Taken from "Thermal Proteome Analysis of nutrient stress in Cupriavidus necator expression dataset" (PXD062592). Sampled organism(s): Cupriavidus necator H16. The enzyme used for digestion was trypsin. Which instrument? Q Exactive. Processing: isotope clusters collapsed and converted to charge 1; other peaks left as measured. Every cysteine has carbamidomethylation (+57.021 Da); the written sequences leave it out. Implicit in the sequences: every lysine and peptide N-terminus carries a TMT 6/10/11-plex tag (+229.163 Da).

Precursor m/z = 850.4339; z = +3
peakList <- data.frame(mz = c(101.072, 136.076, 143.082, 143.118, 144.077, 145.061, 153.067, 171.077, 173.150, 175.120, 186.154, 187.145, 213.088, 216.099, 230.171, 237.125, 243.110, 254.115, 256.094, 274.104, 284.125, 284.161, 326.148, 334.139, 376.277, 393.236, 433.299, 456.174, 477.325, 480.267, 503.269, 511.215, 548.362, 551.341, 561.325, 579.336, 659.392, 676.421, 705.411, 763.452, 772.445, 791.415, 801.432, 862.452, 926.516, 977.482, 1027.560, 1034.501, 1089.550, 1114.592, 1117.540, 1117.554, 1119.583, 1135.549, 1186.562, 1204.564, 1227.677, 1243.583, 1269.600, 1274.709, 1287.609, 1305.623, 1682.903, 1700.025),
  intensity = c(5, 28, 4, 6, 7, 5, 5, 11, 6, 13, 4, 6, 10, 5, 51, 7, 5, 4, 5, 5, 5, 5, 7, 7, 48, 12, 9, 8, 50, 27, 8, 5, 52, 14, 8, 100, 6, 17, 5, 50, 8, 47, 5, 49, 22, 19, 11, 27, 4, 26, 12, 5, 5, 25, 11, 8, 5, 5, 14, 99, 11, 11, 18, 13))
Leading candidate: YSVPDANGTSTLSTYSQATK
Confidence in the match: 90%
Elemental formula: C105[13C]8H179N25[15N]2O39 | Calculated monoisotopic mass: 2548.3063 Da | Share of listed intensity explained: 65% | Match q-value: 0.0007 | Observed mass: 2548.280 Da
Ions assigned:
mz,ion
579.336,b3
548.362,y3
230.171,intact tag
477.325,y2
763.452,y5
862.452,b6
376.277,y1
791.415,b5
136.076,imm. Y
480.267,b2
1114.592,y8
926.516,y6
977.482,y17-NH3²⁺
676.421,y4
551.341,a3
393.236,b1
1117.540,b9-NH3
1027.560,y7
1305.623,b11-NH3
213.088,int. PD
561.325,b3-H2O
1204.564,b10-NH3
659.392,y4-NH3
1227.677,y9
216.099,int. SQ
101.072,imm. Q
284.125,int. PDA
284.161,int. SVP
243.110,int. ANG